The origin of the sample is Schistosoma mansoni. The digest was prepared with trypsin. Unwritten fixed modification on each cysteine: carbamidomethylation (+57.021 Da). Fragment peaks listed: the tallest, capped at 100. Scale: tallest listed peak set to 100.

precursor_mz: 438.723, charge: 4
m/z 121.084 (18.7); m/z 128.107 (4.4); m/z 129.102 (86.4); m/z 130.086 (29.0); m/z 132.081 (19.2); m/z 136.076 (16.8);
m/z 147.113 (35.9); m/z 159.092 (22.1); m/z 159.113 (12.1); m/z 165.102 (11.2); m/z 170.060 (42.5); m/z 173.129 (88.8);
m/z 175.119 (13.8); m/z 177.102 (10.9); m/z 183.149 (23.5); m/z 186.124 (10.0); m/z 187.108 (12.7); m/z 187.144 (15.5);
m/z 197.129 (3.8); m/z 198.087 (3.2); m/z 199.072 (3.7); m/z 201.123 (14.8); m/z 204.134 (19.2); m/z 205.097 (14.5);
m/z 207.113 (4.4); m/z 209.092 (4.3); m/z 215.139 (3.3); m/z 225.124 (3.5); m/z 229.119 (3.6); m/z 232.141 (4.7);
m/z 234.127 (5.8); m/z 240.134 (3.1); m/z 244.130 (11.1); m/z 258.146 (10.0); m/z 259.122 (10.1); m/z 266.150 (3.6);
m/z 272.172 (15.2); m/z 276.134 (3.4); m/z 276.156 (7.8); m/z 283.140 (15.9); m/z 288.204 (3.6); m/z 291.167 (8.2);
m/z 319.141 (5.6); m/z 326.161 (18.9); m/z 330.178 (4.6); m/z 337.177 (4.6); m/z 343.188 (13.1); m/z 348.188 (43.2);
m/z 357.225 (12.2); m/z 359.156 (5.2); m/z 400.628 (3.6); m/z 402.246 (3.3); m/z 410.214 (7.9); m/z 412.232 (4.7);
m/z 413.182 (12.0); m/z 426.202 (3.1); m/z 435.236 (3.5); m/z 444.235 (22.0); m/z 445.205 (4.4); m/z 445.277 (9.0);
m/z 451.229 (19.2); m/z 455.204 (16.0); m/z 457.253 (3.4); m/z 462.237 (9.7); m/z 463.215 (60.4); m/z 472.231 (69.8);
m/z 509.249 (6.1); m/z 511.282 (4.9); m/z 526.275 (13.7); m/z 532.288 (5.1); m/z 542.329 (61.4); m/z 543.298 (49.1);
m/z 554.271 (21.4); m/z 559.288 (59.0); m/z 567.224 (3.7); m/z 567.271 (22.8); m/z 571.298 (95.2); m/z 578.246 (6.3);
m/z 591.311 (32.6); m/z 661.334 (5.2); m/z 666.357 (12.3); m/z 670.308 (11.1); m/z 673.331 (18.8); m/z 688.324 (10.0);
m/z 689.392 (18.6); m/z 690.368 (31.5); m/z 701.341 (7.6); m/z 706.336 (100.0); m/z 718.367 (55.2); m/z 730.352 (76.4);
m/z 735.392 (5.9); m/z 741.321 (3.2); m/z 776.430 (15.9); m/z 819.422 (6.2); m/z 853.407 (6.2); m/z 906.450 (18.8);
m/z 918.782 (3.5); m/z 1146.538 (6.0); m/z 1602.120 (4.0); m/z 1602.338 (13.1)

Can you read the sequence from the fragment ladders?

The precursor is at m/z 438.723, its charge is 4+, and its neutral mass is 1750.863 Da.

The y-ion series, read from the C-terminus, with a start of 19.018 (water plus a proton):
y1 147.113: +128.095 = K
y2 204.134: +57.021 = G
y3 291.167: +87.033 = S
y4 348.188: +57.021 = G
y5 463.215: +115.027 = D
y6 591.311: +128.096 = K
y7 706.336: +115.025 = D
y8 819.422: +113.086 = L/I
y9 906.450: +87.028 = S
Gap from the last y ion to MH+: 845.42 = a gap, left open

Starting from a proton (1.007), the b series reads from the N-terminus:
b2 343.188: +342.181 = possibly R + W
b3 472.231: +129.043 = E
b4 571.298: +99.067 = V
b5 718.367: +147.069 = F

The complement of y 906.450 lies 128.06 from b 718.367: Q

So far the sequence reads [342.181]EVFQSLDKDGSGK, with masses in place of the unread parts. L stands for leucine or isoleucine, which have the same mass.

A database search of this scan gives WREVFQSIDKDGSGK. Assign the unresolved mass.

WR weighs 342.180, for the gap of 342.181.
The whole peptide comes to 1750.864 Da, against 1750.863 measured.

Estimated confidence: 99%
Explained peaks:
- y1-H2O, 129.102
- y1-NH3, 130.086
- y1, 147.113
- imm(W), 159.092
- internal SI-CO, 173.129
- y2-H2O, 186.124
- y2-NH3, 187.108
- internal SI, 201.123
- y2, 204.134
- internal EV, 229.119
- internal DK, 244.130
- internal FQ, 276.134
- y3, 291.167
- b2-NH3, 326.161
- y4-H2O, 330.178
- b2, 343.188
- y4, 348.188
- internal DKD, 359.156
- y8(2+), 410.214
- a3, 444.235
- y5-H2O, 445.205
- b3-NH3, 455.204
- internal VFQS, 462.237
- y5, 463.215
- b3, 472.231
- y10-NH3(2+), 509.249
- internal REVF, 532.288
- b4-NH3, 554.271
- b4, 571.298
- y6, 591.311
- y7-H2O, 688.324
- a5, 690.368
- b5-NH3, 701.341
- y7, 706.336
- b5, 718.367
- y8, 819.422
- y9, 906.450